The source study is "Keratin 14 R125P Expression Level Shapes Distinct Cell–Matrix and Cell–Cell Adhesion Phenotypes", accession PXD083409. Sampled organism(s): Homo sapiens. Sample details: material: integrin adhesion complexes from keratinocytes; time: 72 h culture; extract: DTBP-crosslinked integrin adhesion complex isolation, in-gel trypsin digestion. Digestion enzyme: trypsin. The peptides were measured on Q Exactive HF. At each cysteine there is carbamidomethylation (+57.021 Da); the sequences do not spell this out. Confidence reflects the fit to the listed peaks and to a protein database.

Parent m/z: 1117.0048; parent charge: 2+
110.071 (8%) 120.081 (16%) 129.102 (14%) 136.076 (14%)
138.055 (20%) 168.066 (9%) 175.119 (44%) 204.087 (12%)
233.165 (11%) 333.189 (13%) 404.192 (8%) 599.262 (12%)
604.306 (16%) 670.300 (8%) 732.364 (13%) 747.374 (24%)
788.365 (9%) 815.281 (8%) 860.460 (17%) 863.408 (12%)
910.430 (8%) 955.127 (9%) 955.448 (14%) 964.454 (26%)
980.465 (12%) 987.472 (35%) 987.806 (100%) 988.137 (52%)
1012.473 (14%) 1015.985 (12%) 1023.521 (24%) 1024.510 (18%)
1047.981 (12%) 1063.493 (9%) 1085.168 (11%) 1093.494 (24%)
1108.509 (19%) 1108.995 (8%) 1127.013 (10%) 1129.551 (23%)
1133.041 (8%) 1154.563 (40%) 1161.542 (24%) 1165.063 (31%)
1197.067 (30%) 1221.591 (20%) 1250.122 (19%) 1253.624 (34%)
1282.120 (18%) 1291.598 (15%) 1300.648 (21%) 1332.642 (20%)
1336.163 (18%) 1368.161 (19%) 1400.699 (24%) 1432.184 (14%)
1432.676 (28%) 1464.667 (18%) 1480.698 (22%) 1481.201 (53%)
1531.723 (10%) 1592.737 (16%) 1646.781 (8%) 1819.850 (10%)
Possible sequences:
* ENGGTENMFVMYLGNKDASR (very likely, 90%)
Modified residues: none
Mass error: +0.5 ppm
Cleavages seen: 8 of 19
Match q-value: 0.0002
From protein: Laminin subunit alpha-3 (LAMA3, Q16787)
Residues: 2427-2446
Protein's organism: Homo sapiens
Neutral mass: 2231.995 Da
Interpreted peaks: 120.081 (imm F), 136.076 (imm Y), 175.119 (y1), 333.189 (y3), 747.374 (y7), 860.460 (y8), 1023.521 (y9), 1154.563 (y10), 1253.624 (y11), 1400.699 (y12)